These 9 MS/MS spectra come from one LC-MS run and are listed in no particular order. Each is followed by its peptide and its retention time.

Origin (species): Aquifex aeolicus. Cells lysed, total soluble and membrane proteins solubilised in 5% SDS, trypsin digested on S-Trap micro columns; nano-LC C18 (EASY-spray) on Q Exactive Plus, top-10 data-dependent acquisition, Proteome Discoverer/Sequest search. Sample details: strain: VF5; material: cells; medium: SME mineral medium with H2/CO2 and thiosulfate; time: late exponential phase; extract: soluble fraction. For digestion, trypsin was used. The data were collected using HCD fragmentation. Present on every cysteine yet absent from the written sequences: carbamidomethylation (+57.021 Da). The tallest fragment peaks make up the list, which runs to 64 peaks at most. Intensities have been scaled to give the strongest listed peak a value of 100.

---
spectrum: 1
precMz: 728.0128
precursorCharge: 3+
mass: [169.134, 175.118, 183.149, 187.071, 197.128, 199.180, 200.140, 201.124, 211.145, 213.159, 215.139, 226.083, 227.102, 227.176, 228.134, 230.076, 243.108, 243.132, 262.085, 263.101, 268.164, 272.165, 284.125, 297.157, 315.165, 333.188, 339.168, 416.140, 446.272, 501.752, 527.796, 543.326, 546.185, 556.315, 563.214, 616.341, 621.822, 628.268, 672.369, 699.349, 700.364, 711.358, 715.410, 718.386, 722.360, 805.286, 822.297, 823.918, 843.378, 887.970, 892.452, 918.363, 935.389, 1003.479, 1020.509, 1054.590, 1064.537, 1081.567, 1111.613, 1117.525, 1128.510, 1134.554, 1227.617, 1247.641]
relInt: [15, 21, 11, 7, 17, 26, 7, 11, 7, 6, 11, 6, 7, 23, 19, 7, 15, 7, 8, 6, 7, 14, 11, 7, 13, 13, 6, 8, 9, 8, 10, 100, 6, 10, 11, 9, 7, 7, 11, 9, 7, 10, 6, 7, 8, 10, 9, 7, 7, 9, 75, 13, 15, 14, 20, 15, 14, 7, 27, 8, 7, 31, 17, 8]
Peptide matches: {"FDDNACVLLNQYGEPLGTR": "99%"}
Ion assignments: {"y1": 175.118, "int(PL-CO)": 183.149, "int(GE)": 187.071, "int(LL-CO)": 199.180, "int(LN-CO)": 200.140, "int(PL)": 211.145, "int(VL)": 213.159, "int(EP)": 227.102, "int(LL)": 227.176, "int(LN)": 228.134, "int(DN)": 230.076, "int(NQ)": 243.108, "b2": 263.101, "int(PLG)": 268.164, "y5(2+)": 272.165, "int(GEP)": 284.125, "y3": 333.188, "int(DDNA)": 416.140, "y4": 446.272, "y9-H2O(2+)": 501.752, "y5": 543.326, "b5-NH3": 546.185, "b5": 563.214, "y6": 672.369, "b7-NH3": 805.286, "b7": 822.297, "y8": 892.452, "b8-NH3": 918.363, "b8": 935.389, "y9-NH3": 1003.479, "y9": 1020.509, "y10-NH3": 1117.525, "y10": 1134.554, "y11": 1247.641}
RT: 129.2 min

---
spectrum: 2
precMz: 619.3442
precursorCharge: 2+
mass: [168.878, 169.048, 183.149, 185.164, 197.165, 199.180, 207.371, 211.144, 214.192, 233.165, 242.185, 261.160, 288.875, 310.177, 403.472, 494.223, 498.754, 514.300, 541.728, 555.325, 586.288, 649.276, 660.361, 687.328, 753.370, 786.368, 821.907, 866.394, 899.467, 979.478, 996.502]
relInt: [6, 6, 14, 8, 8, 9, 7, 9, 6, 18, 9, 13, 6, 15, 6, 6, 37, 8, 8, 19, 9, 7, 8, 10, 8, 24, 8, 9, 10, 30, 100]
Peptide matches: {"KIPLAEFEYK": "99%"}
Ion assignments: {"int(IP-CO)": 183.149, "int(IP)": 211.144, "a2": 214.192, "b2": 242.185, "y2": 310.177, "y8(2+)": 498.754, "y4": 586.288, "y6": 786.368, "y7": 899.467, "y8-NH3": 979.478, "y8": 996.502}
RT: 85.7 min

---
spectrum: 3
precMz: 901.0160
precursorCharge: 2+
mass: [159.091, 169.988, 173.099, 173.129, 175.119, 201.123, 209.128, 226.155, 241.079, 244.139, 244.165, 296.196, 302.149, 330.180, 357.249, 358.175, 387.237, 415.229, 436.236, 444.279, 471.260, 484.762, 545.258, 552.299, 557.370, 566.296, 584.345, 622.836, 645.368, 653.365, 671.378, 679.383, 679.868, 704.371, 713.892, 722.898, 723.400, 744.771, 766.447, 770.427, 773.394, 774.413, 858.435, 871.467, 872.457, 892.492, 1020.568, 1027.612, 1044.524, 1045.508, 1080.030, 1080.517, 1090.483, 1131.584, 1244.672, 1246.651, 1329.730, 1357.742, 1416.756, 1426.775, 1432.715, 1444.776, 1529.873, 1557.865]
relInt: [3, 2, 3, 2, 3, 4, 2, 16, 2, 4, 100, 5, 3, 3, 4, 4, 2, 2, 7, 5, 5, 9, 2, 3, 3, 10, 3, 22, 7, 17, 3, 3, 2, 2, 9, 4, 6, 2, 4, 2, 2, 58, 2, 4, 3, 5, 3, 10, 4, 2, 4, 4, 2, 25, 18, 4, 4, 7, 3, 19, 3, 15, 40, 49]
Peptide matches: {"RFEVLEPPYLLSIPK": "99%"}
Ion assignments: {"int(LS-CO)": 173.129, "int(LS)": 201.123, "y2-H2O": 226.155, "y2": 244.165, "y3": 357.249, "int(PPY)": 358.175, "b7(2+)": 436.236, "y4": 444.279, "int(PPYL)": 471.260, "b8(2+)": 484.762, "y5": 557.370, "b9(2+)": 566.296, "int(PPYLL)": 584.345, "b10(2+)": 622.836, "b5": 645.368, "int(PPYLLS)": 671.378, "b11(2+)": 679.383, "b12-H2O(2+)": 713.892, "b12(2+)": 722.898, "b12(2+) 13C": 723.400, "b13-H2O(2+)": 770.427, "b6": 774.413, "b7": 871.467, "prec-NH3(2+)": 892.492, "y9": 1027.612, "b9": 1131.584, "b10": 1244.672, "b11": 1357.742, "b12-H2O": 1426.775, "b12": 1444.776, "a13": 1529.873, "b13": 1557.865}
RT: 131.5 min

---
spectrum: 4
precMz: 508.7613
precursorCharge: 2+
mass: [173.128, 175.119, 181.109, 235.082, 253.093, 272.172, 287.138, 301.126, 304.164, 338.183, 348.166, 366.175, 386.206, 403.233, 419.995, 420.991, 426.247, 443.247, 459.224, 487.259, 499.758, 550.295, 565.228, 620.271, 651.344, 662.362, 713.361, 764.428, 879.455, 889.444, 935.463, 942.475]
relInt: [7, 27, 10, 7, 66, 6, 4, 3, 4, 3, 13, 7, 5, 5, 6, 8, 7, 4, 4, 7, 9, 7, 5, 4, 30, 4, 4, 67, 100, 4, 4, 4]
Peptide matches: {"HDITFVER": "99%"}
Ion assignments: {"y1": 175.119, "b2-H2O": 235.082, "b2": 253.093, "y2-NH3": 287.138, "y2": 304.164, "a3": 338.183, "b3-H2O": 348.166, "b3": 366.175, "y3-NH3": 386.206, "y3": 403.233, "prec-H2O(2+)": 499.758, "y4": 550.295, "y5": 651.344, "b6": 713.361, "y6": 764.428, "y7": 879.455}
RT: 46.8 min

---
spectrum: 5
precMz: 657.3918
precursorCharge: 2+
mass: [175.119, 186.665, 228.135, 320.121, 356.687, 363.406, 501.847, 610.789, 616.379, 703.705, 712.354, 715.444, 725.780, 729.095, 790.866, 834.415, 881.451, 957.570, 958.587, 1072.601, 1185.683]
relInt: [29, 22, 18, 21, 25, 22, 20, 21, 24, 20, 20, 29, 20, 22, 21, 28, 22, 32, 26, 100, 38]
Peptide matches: {"KIDELVINTIR": "99%"}
Ion assignments: {"y1": 175.119, "int(IN)": 228.135, "y5": 616.379, "y6": 715.444, "y8": 957.570, "y9": 1072.601, "y10": 1185.683}
RT: 91.9 min

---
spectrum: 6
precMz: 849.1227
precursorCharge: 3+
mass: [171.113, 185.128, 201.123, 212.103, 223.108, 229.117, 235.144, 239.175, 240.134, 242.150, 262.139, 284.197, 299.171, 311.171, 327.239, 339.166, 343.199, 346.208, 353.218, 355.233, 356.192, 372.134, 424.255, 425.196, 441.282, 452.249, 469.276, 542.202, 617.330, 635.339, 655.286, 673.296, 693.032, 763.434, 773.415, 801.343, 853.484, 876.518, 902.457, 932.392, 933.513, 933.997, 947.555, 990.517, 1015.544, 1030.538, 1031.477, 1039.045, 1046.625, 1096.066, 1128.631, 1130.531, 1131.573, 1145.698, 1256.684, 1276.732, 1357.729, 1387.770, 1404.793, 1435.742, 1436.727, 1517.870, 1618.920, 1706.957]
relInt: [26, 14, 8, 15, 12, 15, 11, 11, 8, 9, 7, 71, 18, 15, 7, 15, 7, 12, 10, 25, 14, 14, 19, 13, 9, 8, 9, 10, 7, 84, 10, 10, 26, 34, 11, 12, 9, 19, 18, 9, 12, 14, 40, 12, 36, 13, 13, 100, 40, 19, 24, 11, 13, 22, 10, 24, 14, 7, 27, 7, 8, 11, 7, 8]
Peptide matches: {"GIIANPNCSTIQMVVALKPIYDK": "99%"}
Ion assignments: {"b2": 171.113, "int(IA)": 185.128, "int(NP)": 212.103, "int(IQ)": 242.150, "y2": 262.139, "b3": 284.197, "int(IAN)": 299.171, "a4": 327.239, "int(TIQ)": 343.199, "b4": 355.233, "int(PNC)": 372.134, "a5": 441.282, "b5-NH3": 452.249, "b5": 469.276, "y5-H2O": 617.330, "y5": 635.339, "int(PNCSTI)": 673.296, "y6": 763.434, "y15(2+)": 853.484, "y7": 876.518, "y8": 947.555, "y17(2+)": 990.517, "y18-NH3(2+)": 1030.538, "y18(2+)": 1039.045, "y9": 1046.625, "y19(2+)": 1096.066, "y10": 1145.698, "y11": 1276.732, "y12-NH3": 1387.770, "y12": 1404.793, "y13": 1517.870, "y14": 1618.920}
RT: 131.4 min

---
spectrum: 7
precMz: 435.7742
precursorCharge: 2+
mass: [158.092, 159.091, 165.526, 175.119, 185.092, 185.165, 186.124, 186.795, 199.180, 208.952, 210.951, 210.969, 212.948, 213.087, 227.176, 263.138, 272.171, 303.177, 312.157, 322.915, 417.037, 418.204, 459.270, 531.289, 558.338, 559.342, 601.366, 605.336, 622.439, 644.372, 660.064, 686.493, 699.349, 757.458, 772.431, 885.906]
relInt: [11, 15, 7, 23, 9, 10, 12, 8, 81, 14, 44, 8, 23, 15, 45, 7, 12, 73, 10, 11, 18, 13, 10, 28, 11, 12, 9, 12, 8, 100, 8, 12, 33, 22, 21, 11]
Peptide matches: {"LLLLDQR": "99%"}
Ion assignments: {"y1-NH3": 158.092, "y1": 175.119, "a2": 199.180, "b2": 227.176, "y2": 303.177, "y3": 418.204, "y4": 531.289, "y5": 644.372, "y6": 757.458}
RT: 85.1 min

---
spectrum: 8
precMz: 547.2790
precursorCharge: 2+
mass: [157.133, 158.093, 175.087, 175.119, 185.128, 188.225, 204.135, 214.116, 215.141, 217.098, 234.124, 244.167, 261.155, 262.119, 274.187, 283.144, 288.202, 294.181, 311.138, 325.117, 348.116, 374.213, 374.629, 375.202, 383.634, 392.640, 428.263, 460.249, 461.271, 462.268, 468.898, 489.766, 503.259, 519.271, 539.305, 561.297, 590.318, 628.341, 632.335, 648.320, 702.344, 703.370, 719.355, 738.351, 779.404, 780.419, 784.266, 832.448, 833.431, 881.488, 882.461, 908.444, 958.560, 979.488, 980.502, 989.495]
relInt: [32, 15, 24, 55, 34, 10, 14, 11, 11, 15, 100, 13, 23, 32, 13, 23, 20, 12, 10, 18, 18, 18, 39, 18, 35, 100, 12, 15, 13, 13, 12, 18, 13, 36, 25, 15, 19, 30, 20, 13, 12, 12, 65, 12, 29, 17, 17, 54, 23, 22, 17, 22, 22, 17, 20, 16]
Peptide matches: {"NFIEETVNK": "99%"}
Ion assignments: {"a2": 234.124, "y2": 261.155, "b2": 262.119, "b3": 375.202, "y4": 461.271, "y5": 590.318, "y6": 719.355, "y7": 832.448}
Probable second peptide in the scan: KVAYYPGCSLEGAAR (3+), giving y1 175.119, y4 374.213, b4 462.268, y5 503.259, y7 703.370, b7 779.404
RT: 66.8 min

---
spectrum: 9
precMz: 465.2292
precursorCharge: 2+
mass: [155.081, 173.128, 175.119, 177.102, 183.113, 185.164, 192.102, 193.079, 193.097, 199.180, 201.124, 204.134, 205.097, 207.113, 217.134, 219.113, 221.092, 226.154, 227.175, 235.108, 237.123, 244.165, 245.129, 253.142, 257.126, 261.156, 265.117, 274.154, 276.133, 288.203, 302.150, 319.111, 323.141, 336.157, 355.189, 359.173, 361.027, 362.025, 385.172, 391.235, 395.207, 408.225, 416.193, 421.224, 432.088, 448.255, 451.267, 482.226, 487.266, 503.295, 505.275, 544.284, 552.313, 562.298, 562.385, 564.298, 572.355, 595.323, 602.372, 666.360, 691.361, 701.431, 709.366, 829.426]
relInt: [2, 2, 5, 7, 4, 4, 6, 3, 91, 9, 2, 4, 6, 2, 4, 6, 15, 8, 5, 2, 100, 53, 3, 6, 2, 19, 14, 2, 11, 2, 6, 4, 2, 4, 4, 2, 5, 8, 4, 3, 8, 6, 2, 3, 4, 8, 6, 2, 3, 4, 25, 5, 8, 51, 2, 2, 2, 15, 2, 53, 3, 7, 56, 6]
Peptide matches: {"GYFGPFGGK": "99%"}
Ion assignments: {"a2": 193.097, "y2": 204.134, "b2": 221.092, "y5(2+)": 253.142, "y3": 261.156, "int(FGP)": 302.150, "y7(2+)": 355.189, "int(GPFG)": 359.173, "y4": 408.225, "y5": 505.275, "y6": 562.298, "y7": 709.366}
Probable second peptide in the scan: TYAFGFPK (2+), giving y2 244.165, b2 265.117, b3 336.157, y3 391.235, y4 448.255, y5 595.323, y6 666.360, y7 829.426
RT: 91.2 min